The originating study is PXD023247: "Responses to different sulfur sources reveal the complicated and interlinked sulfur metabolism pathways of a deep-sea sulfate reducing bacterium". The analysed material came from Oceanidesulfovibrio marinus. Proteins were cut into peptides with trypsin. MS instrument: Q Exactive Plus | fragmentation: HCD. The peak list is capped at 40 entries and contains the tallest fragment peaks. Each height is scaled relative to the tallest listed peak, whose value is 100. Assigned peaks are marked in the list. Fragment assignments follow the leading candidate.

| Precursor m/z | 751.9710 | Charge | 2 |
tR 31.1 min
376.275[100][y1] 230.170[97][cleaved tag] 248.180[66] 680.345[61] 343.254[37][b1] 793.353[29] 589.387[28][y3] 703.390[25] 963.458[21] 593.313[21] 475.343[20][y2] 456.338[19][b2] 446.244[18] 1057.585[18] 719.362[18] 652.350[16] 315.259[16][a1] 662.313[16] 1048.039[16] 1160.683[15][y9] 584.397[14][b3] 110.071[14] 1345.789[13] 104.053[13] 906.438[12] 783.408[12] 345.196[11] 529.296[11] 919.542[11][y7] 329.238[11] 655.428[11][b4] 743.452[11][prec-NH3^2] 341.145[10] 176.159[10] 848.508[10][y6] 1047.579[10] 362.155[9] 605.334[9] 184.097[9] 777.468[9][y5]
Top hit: (+229.16)-IIQAASTNVK(+229.16)
Confidence: almost certain
PTMs: a TMT 6/10/11-plex tag on the N-terminus and a TMT 6/10/11-plex tag on K10
Precursor mass error: +2.7 ppm
Share of listed intensity explained: 45%
Cleavages seen: 8 of 9
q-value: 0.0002
Measured neutral mass: 1501.927 Da
Order not shown by the fragments: S6-T7